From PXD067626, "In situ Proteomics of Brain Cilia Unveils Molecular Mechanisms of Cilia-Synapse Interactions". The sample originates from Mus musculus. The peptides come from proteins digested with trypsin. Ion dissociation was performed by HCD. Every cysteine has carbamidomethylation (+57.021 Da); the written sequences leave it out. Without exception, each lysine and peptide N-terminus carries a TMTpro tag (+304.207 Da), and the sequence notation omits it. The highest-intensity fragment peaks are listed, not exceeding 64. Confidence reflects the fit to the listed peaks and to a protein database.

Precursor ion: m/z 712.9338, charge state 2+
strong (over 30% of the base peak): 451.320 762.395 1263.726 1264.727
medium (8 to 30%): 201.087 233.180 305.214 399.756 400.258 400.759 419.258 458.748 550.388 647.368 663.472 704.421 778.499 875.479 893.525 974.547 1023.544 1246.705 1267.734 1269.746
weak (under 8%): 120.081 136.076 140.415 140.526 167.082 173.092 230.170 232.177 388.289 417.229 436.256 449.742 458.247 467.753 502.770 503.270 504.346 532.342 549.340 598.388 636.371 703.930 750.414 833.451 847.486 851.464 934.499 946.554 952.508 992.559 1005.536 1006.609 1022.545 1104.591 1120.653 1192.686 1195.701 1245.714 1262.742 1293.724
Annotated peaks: {"y1": 451.320, "y2": 550.388, "y3": 663.472, "y4": 778.499, "y5": 893.525, "y6": 1006.609, "b1": 419.258, "b2": 532.342, "b3": 647.368, "b4": 762.395, "b5": 875.479, "b6": 974.547, "a2": 504.346, "a5": 847.486, "a6": 946.554, "precursor-H2O++": 703.930, "precursor-NH3++": 704.421, "whole tag": 305.214}
Likeliest peptide: NIDDLVK, 0.50 / NLDDLVK, 0.50
These differ only by I and L, which have the same mass.
Precursor neutral mass: 1423.853 Da